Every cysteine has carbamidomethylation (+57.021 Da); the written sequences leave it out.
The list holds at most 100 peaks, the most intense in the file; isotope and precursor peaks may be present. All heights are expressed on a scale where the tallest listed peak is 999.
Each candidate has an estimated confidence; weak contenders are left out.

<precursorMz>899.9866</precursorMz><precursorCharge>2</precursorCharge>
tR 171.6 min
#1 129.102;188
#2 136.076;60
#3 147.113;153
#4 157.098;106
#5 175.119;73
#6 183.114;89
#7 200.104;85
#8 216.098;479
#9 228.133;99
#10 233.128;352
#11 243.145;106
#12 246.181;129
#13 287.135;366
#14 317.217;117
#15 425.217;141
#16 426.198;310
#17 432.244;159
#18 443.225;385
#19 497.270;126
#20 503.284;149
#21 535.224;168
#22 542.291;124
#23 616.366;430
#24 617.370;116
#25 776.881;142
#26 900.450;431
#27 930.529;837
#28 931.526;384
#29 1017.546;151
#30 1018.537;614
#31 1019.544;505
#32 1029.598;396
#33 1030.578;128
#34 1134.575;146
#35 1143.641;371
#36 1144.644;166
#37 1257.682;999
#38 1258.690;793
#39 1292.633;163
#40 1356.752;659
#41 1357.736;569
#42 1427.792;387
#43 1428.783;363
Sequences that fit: {"GVSQAVNNVNTVLADAVK": "99%"}
Calculated monoisotopic mass: 1797.9585 Da
Error: +0.1 ppm
Explained intensity: 69%
Bonds covered: 13 of 17
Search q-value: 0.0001
From protein: phosphopyruvate hydratase (ENO1, B8BZT5)
Protein positions: 61-78
Stretches of unproven order: G1-V2, S3-Q4, N10-V12
Ion assignments: 147.113: y1; 246.181: y2; 317.217: y3; 432.244: y4; 503.284: y5; 616.366: y6; 930.529: y9; 1029.598: y10; 1143.641: y11; 1257.682: y12; 1356.752: y13; 1427.792: y14; 157.098: b2; 443.225: b5; 542.291: b6; 425.217: b5-H2O; 426.198: b5-NH3; 129.102: a2; 200.104: int. QA; 216.098: int. SQ; 287.135: int. SQA; 617.370: y6 isotope; 931.526: y9 isotope; 1144.644: y11 isotope; 1258.690: y12 isotope; 1428.783: y14 isotope

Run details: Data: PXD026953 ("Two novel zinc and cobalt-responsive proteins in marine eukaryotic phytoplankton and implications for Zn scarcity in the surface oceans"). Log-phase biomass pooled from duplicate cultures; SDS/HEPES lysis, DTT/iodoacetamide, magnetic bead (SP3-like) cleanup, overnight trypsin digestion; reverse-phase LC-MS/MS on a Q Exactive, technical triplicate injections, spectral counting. The sample: organism: Thalassiosira pseudonana; strain: CCMP1335; material: whole cells; treatment: zinc added (no cobalt); time: log phase; medium: EDTA-buffered trace metal seawater medium. Peptides were generated by digestion with trypsin. Note that the instrument was Q Exactive.